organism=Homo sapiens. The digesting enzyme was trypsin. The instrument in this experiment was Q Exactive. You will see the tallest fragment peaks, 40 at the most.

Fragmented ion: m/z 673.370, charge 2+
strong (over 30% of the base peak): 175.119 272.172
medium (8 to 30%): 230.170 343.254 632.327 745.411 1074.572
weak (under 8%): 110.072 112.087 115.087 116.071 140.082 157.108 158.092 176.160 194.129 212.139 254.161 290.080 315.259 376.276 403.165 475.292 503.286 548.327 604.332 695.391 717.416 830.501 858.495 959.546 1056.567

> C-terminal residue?
Arginine, i.e. R.

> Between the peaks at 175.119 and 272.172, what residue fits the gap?
The gap is 97.053, which matches proline (P), residue mass 97.053.

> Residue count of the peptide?
The peptide has 9 residues.

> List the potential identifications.
[TMT6plex]-LC[Carbamidomethyl]ELLTDPR
Conf.: 99%

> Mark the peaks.
112.087 -> immonium R-NH3 | 157.108 -> y1-H2O | 158.092 -> y1-NH3 | 175.119 -> y1 | 230.170 -> cleaved tag | 254.161 -> y2-H2O | 272.172 -> y2 | 290.080 -> internal-C[Carbamidomethyl]E | 315.259 -> a1 | 343.254 -> b1 | 403.165 -> internal-C[Carbamidomethyl]EL | 475.292 -> a2 | 503.286 -> b2 | 604.332 -> a3 | 632.327 -> b3 | 717.416 -> a4 | 745.411 -> b4 | 830.501 -> a5 | 858.495 -> b5 | 959.546 -> b6 | 1056.567 -> b7-H2O | 1074.572 -> b7

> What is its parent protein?
Serine/threonine-protein phosphatase 4 regulatory subunit 2 (PPP4R2, Q9NY27), residues 104 to 112.

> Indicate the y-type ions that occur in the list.
y1 and y2.

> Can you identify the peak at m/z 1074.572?
The peak at m/z 1074.572 comes from b7, that is, the first 7 residues (LCELLTD), charge 1+.